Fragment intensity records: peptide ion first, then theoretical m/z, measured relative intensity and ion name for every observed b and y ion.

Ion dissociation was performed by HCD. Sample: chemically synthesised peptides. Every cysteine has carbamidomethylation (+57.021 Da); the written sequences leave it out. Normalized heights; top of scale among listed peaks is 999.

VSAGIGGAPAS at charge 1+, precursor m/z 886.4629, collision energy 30
187.11 50 b2
274.14 999 y3
315.17 200 b4
345.18 110 y4
428.25 90 b5
459.22 90 y6
485.27 50 b6
542.29 100 b7
572.30 50 y7
613.33 300 b8
629.33 40 y8

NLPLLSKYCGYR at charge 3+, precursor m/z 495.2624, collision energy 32
175.12 100 y1
228.13 210 b2
325.19 40 b3
338.18 20 y2
359.65 10 y5^2
395.20 110 y3
423.70 190 y6^2
467.22 430 y7^2
523.76 849 y8^2
555.23 260 y4
580.30 659 y9^2
628.83 999 y10^2
718.30 629 y5
846.39 250 y6
933.42 759 y7
1046.51 519 y8
1159.59 100 y9

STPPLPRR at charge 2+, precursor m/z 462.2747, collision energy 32
175.12 190 y1
189.09 60 b2
319.71 160 y5^2
368.23 999 y6^2
418.76 50 y7^2
428.27 70 y3
541.36 30 y4
638.41 240 y5
735.46 150 y6
749.43 20 b7

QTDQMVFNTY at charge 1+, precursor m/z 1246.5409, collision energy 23
345.14 40 b3
473.20 100 b4
544.24 70 y4
604.24 410 b5
643.31 110 y5
703.31 999 b6
774.35 110 y6
850.38 569 b7
902.41 100 y7
964.42 440 b8
1017.43 50 y8
1065.47 559 b9

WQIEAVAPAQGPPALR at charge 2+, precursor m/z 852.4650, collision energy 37
175.12 120 y1
288.20 20 y2
315.15 559 b2
428.23 90 b3
456.29 30 y4
553.35 130 y5
557.27 30 b4
610.37 160 y6
628.31 20 b5
738.43 40 y7
809.46 30 y8
906.52 999 y9
977.55 719 y10
1076.62 340 y11
1147.66 330 y12
1276.70 330 y13
1389.78 360 y14

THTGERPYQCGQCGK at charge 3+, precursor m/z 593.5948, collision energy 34
147.11 90 y1
204.13 150 y2
239.11 689 b2
340.16 50 b3
364.16 200 y3
492.22 20 y4
535.75 10 b9^2
549.24 70 y5
627.28 40 y10^2
644.28 20 b11^2
691.80 20 y11^2
708.31 20 b12^2
709.28 80 y6
720.31 310 y12^2
770.84 999 y13^2
837.33 20 y7
839.36 20 y14^2
1097.45 60 y9

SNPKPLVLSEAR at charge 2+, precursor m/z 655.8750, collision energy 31
175.12 30 y1
202.08 110 b2
246.16 70 y2
299.14 20 b3
442.76 80 y8^2
462.23 30 y4
506.81 30 y9^2
555.34 190 y10^2
575.31 50 y5
612.36 20 y11^2
674.38 40 y6
787.47 30 y7
884.52 999 y8
1012.61 30 y9
1109.67 70 y10

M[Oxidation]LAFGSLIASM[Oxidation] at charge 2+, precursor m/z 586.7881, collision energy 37
166.05 999 y1
253.09 839 y2
261.13 380 b2
324.12 150 y3
332.16 340 b3
437.21 30 y4
479.23 30 b4
536.25 20 b5
623.29 70 b6
736.37 90 b7

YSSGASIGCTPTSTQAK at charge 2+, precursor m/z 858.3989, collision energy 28
147.11 30 y1
218.15 50 y2
251.10 40 b2
346.21 40 y3
395.16 20 b4
447.26 50 y4
466.19 90 b5
534.29 60 y5
553.23 60 b6
582.29 20 y11^2
625.81 30 y12^2
635.34 20 y6
666.31 70 b7
689.84 30 y14^2
723.33 20 b8
732.39 370 y7
776.87 30 y16^2
833.44 180 y8
883.36 20 b9
984.41 30 b10
993.47 180 y9
1050.49 999 y10
1163.57 210 y11
1250.60 280 y12
1321.64 40 y13
1378.66 30 y14
1465.70 20 y15

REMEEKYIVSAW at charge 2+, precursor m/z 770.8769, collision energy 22
205.10 200 y1
276.13 80 y2
286.15 40 b2
363.17 140 y3
462.23 120 y4
483.72 40 b7^2
540.26 70 b8^2
546.23 60 b4
575.32 60 y5
589.80 380 b9^2
633.31 230 b10^2
668.83 999 b11^2
675.28 100 b5
803.37 90 b6
966.43 100 b7
1079.52 270 b8
1178.59 280 b9
1265.62 60 b10

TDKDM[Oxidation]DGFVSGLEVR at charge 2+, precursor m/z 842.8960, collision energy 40
175.12 769 y1
217.08 130 b2
274.19 999 y2
345.18 50 b3
403.23 100 y3
460.20 260 b4
516.31 40 y4
573.34 280 y5
607.24 20 b5
660.37 709 y6
759.44 410 y7
906.50 180 y8
963.53 909 y9
1078.55 310 y10

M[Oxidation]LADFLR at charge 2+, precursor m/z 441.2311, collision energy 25
175.12 110 y1
261.13 220 b2
288.20 100 y2
332.16 100 b3
435.27 170 y3
447.19 20 b4
550.30 300 y4
621.34 999 y5
734.42 160 y6

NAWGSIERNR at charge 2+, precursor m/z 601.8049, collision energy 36
175.12 619 y1
186.09 739 b2
289.16 320 y2
344.20 40 y5^2
372.17 500 b3
387.71 80 y6^2
416.23 200 y7^2
429.19 140 b4
445.26 300 y3
509.26 999 y8^2
516.22 60 b5
544.78 519 y9^2
574.31 80 y4
687.39 80 y5
774.42 120 y6
831.44 639 y7
914.45 140 b8
1017.52 180 y8
1028.49 160 b9